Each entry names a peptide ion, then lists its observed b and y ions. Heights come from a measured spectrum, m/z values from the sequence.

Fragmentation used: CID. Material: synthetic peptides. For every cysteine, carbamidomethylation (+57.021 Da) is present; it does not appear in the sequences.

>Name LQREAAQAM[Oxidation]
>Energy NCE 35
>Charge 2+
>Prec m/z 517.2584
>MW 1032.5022
m/z 166.053 intensidad 0.40 = y1
m/z 237.090 intensidad 0.60 = y2
m/z 242.150 intensidad 0.08 = b2
m/z 335.188 intensidad 0.01 = b6^2
m/z 365.149 intensidad 0.19 = y3
m/z 396.687 intensidad 0.01 = y7^2
m/z 398.251 intensidad 0.14 = b3
m/z 399.217 intensidad 0.05 = b7^2
m/z 434.735 intensidad 0.28 = b8^2
m/z 436.186 intensidad 0.23 = y4
m/z 527.294 intensidad 0.07 = b4
m/z 598.331 intensidad 0.38 = b5
m/z 636.266 intensidad 0.06 = y6
m/z 669.368 intensidad 0.56 = b6
m/z 792.367 intensidad 0.18 = y7
m/z 797.426 intensidad 1.00 = b7
m/z 868.464 intensidad 0.92 = b8
m/z 920.425 intensidad 0.01 = y8
END

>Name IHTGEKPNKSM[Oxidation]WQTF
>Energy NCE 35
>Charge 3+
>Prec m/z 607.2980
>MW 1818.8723
m/z 205.113 intensidad 0.01 = b4^2
m/z 251.150 intensidad 0.20 = b2
m/z 267.134 intensidad 0.09 = y2
m/z 333.682 intensidad 0.01 = b6^2
m/z 352.198 intensidad 0.03 = b3
m/z 382.208 intensidad 0.01 = b7^2
m/z 395.193 intensidad 0.01 = y3
m/z 409.219 intensidad 0.01 = b4
m/z 439.230 intensidad 0.01 = b8^2
m/z 472.221 intensidad 0.01 = y7^2
m/z 503.277 intensidad 0.03 = b9^2
m/z 538.262 intensidad 0.02 = b5
m/z 546.793 intensidad 0.40 = b10^2
m/z 577.769 intensidad 0.05 = y9^2
m/z 581.272 intensidad 0.04 = y4
m/z 620.311 intensidad 0.01 = b11^2
m/z 641.816 intensidad 0.02 = y10^2
m/z 666.357 intensidad 0.02 = b6
m/z 706.337 intensidad 0.01 = y11^2
m/z 713.351 intensidad 0.04 = b12^2
m/z 734.848 intensidad 0.19 = y12^2
m/z 763.410 intensidad 0.01 = b7
m/z 777.380 intensidad 0.24 = b13^2
m/z 785.372 intensidad 1.00 = y13^2
m/z 815.339 intensidad 0.01 = y6
m/z 827.904 intensidad 0.18 = b14^2
m/z 853.901 intensidad 0.01 = y14^2
m/z 877.453 intensidad 0.01 = b8
m/z 943.434 intensidad 0.01 = y7
m/z 1005.548 intensidad 0.01 = b9
m/z 1057.477 intensidad 0.01 = y8
m/z 1092.580 intensidad 0.01 = b10
m/z 1154.530 intensidad 0.01 = y9
m/z 1239.615 intensidad 0.01 = b11
END

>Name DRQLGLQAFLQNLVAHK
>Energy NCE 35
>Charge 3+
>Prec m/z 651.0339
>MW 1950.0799
m/z 257.143 intensidad 0.01 = b4^2
m/z 272.135 intensidad 0.04 = b2
m/z 284.172 intensidad 0.14 = y2
m/z 284.184 intensidad 0.14 = y5^2
m/z 341.206 intensidad 0.04 = y6^2
m/z 342.195 intensidad 0.09 = b6^2
m/z 355.209 intensidad 0.37 = y3
m/z 400.194 intensidad 0.08 = b3
m/z 405.235 intensidad 0.08 = y7^2
m/z 406.225 intensidad 0.16 = b7^2
m/z 441.743 intensidad 0.61 = b8^2
m/z 454.277 intensidad 0.40 = y4
m/z 461.777 intensidad 0.25 = y8^2
m/z 513.278 intensidad 0.17 = b4
m/z 515.277 intensidad 0.40 = b9^2
m/z 535.311 intensidad 0.42 = y9^2
m/z 567.361 intensidad 0.27 = y5
m/z 570.299 intensidad 0.42 = b5
m/z 570.830 intensidad 0.42 = y10^2
m/z 571.819 intensidad 0.37 = b10^2
m/z 634.859 intensidad 0.11 = y11^2
m/z 635.849 intensidad 0.12 = b11^2
m/z 681.404 intensidad 0.75 = y6
m/z 683.383 intensidad 0.49 = b6
m/z 691.401 intensidad 0.06 = y12^2
m/z 692.870 intensidad 0.31 = b12^2
m/z 719.912 intensidad 0.11 = y13^2
m/z 749.412 intensidad 0.76 = b13^2
m/z 776.454 intensidad 0.17 = y14^2
m/z 798.946 intensidad 0.24 = b14^2
m/z 809.463 intensidad 1.00 = y7
m/z 811.442 intensidad 0.58 = b7
m/z 834.465 intensidad 0.10 = b15^2
m/z 840.483 intensidad 0.08 = y15^2
m/z 882.479 intensidad 0.88 = b8
m/z 902.995 intensidad 0.71 = b16^2
m/z 918.534 intensidad 0.01 = y16^2
m/z 922.547 intensidad 0.82 = y8
m/z 1029.548 intensidad 0.61 = b9
m/z 1069.615 intensidad 0.34 = y9
m/z 1140.652 intensidad 0.21 = y10
m/z 1142.632 intensidad 0.23 = b10
m/z 1268.711 intensidad 0.02 = y11
m/z 1270.690 intensidad 0.06 = b11
m/z 1384.733 intensidad 0.01 = b12
m/z 1497.817 intensidad 0.01 = b13
m/z 1596.886 intensidad 0.01 = b14
m/z 1667.923 intensidad 0.02 = b15
END

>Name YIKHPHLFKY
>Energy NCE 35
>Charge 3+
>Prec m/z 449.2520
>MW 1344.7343
m/z 182.081 intensidad 0.34 = y1
m/z 203.128 intensidad 0.04 = b3^2
m/z 229.126 intensidad 0.01 = y3^2
m/z 271.658 intensidad 0.01 = b4^2
m/z 277.155 intensidad 0.14 = b2
m/z 310.176 intensidad 0.08 = y2
m/z 320.184 intensidad 0.03 = b5^2
m/z 354.197 intensidad 0.06 = y5^2
m/z 402.724 intensidad 0.92 = y6^2
m/z 405.250 intensidad 0.09 = b3
m/z 445.256 intensidad 0.01 = b7^2
m/z 457.245 intensidad 0.04 = y3
m/z 471.253 intensidad 0.24 = y7^2
m/z 518.790 intensidad 0.09 = b8^2
m/z 535.301 intensidad 1.00 = y8^2
m/z 542.309 intensidad 0.16 = b4
m/z 570.329 intensidad 0.16 = y4
m/z 582.837 intensidad 0.26 = b9^2
m/z 591.843 intensidad 0.64 = y9^2
m/z 639.361 intensidad 0.02 = b5
m/z 707.388 intensidad 0.06 = y5
m/z 776.420 intensidad 0.01 = b6
m/z 804.440 intensidad 0.12 = y6
m/z 889.504 intensidad 0.02 = b7
m/z 941.499 intensidad 0.04 = y7
m/z 1036.573 intensidad 0.02 = b8
END

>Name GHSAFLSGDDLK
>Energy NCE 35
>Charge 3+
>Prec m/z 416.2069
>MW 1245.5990
m/z 147.113 intensidad 0.04 = y1
m/z 188.116 intensidad 0.01 = y3^2
m/z 195.088 intensidad 0.03 = b2
m/z 250.616 intensidad 0.04 = b5^2
m/z 260.197 intensidad 0.57 = y2
m/z 274.140 intensidad 0.03 = y5^2
m/z 282.120 intensidad 0.01 = b3
m/z 307.158 intensidad 0.97 = b6^2
m/z 317.656 intensidad 1.00 = y6^2
m/z 350.674 intensidad 0.52 = b7^2
m/z 353.157 intensidad 0.05 = b4
m/z 374.198 intensidad 0.19 = y7^2
m/z 375.224 intensidad 0.06 = y3
m/z 379.185 intensidad 0.07 = b8^2
m/z 447.732 intensidad 0.02 = y8^2
m/z 483.251 intensidad 0.01 = y9^2
m/z 490.251 intensidad 0.08 = y4
m/z 494.212 intensidad 0.16 = b10^2
m/z 500.225 intensidad 0.27 = b5
m/z 526.767 intensidad 0.01 = y10^2
m/z 547.272 intensidad 0.50 = y5
m/z 550.754 intensidad 0.07 = b11^2
m/z 595.296 intensidad 0.21 = y11^2
m/z 613.309 intensidad 0.42 = b6
m/z 634.304 intensidad 0.85 = y6
m/z 700.341 intensidad 0.03 = b7
m/z 747.388 intensidad 0.02 = y7
m/z 757.363 intensidad 0.01 = b8
END

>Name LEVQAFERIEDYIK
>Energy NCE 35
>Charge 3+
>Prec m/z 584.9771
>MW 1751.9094
m/z 243.134 intensidad 0.11 = b2
m/z 260.197 intensidad 0.01 = y2
m/z 342.202 intensidad 0.02 = b3
m/z 390.711 intensidad 0.01 = y6^2
m/z 423.260 intensidad 0.04 = y3
m/z 468.761 intensidad 0.01 = y7^2
m/z 470.261 intensidad 0.01 = b4
m/z 487.259 intensidad 0.01 = b8^2
m/z 533.282 intensidad 0.01 = y8^2
m/z 538.287 intensidad 0.01 = y4
m/z 541.298 intensidad 0.01 = b5
m/z 543.801 intensidad 0.01 = b9^2
m/z 606.817 intensidad 0.05 = y9^2
m/z 642.335 intensidad 0.10 = y10^2
m/z 665.836 intensidad 0.02 = b11^2
m/z 667.330 intensidad 0.01 = y5
m/z 688.366 intensidad 0.01 = b6
m/z 706.364 intensidad 0.21 = y11^2
m/z 747.367 intensidad 0.01 = b12^2
m/z 755.899 intensidad 1.00 = y12^2
m/z 780.414 intensidad 0.01 = y6
m/z 803.909 intensidad 0.01 = b13^2
m/z 817.409 intensidad 0.01 = b7
m/z 820.420 intensidad 0.13 = y13^2
m/z 936.515 intensidad 0.01 = y7
m/z 973.510 intensidad 0.01 = b8
m/z 1086.594 intensidad 0.01 = b9
m/z 1212.626 intensidad 0.01 = y9
m/z 1215.637 intensidad 0.01 = b10
m/z 1283.663 intensidad 0.01 = y10
m/z 1330.664 intensidad 0.01 = b11
m/z 1493.727 intensidad 0.01 = b12
END

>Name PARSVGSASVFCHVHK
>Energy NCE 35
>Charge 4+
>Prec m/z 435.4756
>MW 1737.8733
m/z 147.113 intensidad 0.15 = y1
m/z 163.103 intensidad 0.02 = b3^2
m/z 169.097 intensidad 0.05 = b2
m/z 206.619 intensidad 0.09 = b4^2
m/z 227.448 intensidad 0.07 = y5^3
m/z 256.153 intensidad 0.23 = b5^2
m/z 260.653 intensidad 0.06 = y4^2
m/z 276.471 intensidad 0.03 = y6^3
m/z 284.172 intensidad 0.16 = y2
m/z 284.664 intensidad 0.16 = b6^2
m/z 309.494 intensidad 0.03 = y7^3
m/z 325.198 intensidad 0.08 = b3
m/z 328.180 intensidad 0.17 = b7^2
m/z 338.504 intensidad 0.05 = y8^3
m/z 340.668 intensidad 0.18 = y5^2
m/z 362.183 intensidad 0.09 = y9^3
m/z 363.698 intensidad 0.40 = b8^2
m/z 383.240 intensidad 0.18 = y3
m/z 391.194 intensidad 0.13 = y10^3
m/z 407.214 intensidad 0.89 = b9^2
m/z 410.201 intensidad 0.10 = y11^3
m/z 412.230 intensidad 0.16 = b4
m/z 414.203 intensidad 0.54 = y6^2
m/z 443.224 intensidad 0.20 = y12^3
m/z 452.887 intensidad 0.29 = b13^3
m/z 456.749 intensidad 0.31 = b10^2
m/z 463.737 intensidad 0.09 = y7^2
m/z 472.235 intensidad 0.16 = y13^3
m/z 485.910 intensidad 0.17 = b14^3
m/z 507.253 intensidad 0.66 = y8^2
m/z 511.299 intensidad 0.36 = b5
m/z 520.299 intensidad 0.23 = y4
m/z 524.268 intensidad 0.23 = y14^3
m/z 530.283 intensidad 0.22 = b11^2
m/z 531.597 intensidad 1.00 = b15^3
m/z 542.771 intensidad 0.44 = y9^2
m/z 547.947 intensidad 0.97 = y15^3
m/z 568.320 intensidad 0.30 = b6
m/z 586.287 intensidad 0.20 = y10^2
m/z 610.298 intensidad 0.09 = b12^2
m/z 614.798 intensidad 0.45 = y11^2
m/z 655.352 intensidad 0.19 = b7
m/z 664.332 intensidad 0.09 = y12^2
m/z 678.828 intensidad 0.18 = b13^2
m/z 680.330 intensidad 0.25 = y5
m/z 726.389 intensidad 0.16 = b8
m/z 728.362 intensidad 0.41 = b14^2
m/z 785.899 intensidad 0.01 = y14^2
m/z 813.421 intensidad 0.17 = b9
m/z 821.418 intensidad 0.01 = y15^2
m/z 827.398 intensidad 0.12 = y6
m/z 912.490 intensidad 0.14 = b10
m/z 926.466 intensidad 0.01 = y7
m/z 1013.499 intensidad 0.01 = y8
m/z 1059.558 intensidad 0.01 = b11
m/z 1084.536 intensidad 0.01 = y9
END

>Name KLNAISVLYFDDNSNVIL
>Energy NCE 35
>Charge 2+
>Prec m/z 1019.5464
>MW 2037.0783
m/z 344.254 intensidad 0.01 = y3
m/z 356.229 intensidad 0.02 = b3
m/z 427.266 intensidad 0.04 = b4
m/z 458.297 intensidad 0.01 = y4
m/z 501.803 intensidad 0.01 = b9^2
m/z 540.350 intensidad 0.25 = b5
m/z 545.329 intensidad 0.01 = y5
m/z 575.337 intensidad 0.01 = b10^2
m/z 627.382 intensidad 0.09 = b6
m/z 659.372 intensidad 0.02 = y6
m/z 690.364 intensidad 0.01 = b12^2
m/z 726.451 intensidad 0.34 = b7
m/z 747.385 intensidad 0.01 = b13^2
m/z 774.399 intensidad 0.09 = y7
m/z 839.535 intensidad 0.64 = b8
m/z 847.923 intensidad 0.06 = b15^2
m/z 889.426 intensidad 0.40 = y8
m/z 897.457 intensidad 1.00 = b16^2
m/z 953.999 intensidad 0.51 = b17^2
m/z 1002.598 intensidad 0.55 = b9
m/z 1036.495 intensidad 0.13 = y9
m/z 1149.667 intensidad 0.27 = b10
m/z 1199.558 intensidad 0.38 = y10
m/z 1264.694 intensidad 0.08 = b11
m/z 1312.642 intensidad 0.22 = y11
m/z 1379.721 intensidad 0.03 = b12
m/z 1411.710 intensidad 0.04 = y12
m/z 1493.763 intensidad 0.02 = b13
m/z 1498.742 intensidad 0.14 = y13
m/z 1580.796 intensidad 0.02 = b14
m/z 1611.826 intensidad 0.01 = y14
m/z 1682.864 intensidad 0.01 = y15
m/z 1694.838 intensidad 0.02 = b15
m/z 1793.907 intensidad 0.04 = b16
m/z 1796.906 intensidad 0.01 = y16
m/z 1909.991 intensidad 0.01 = y17
END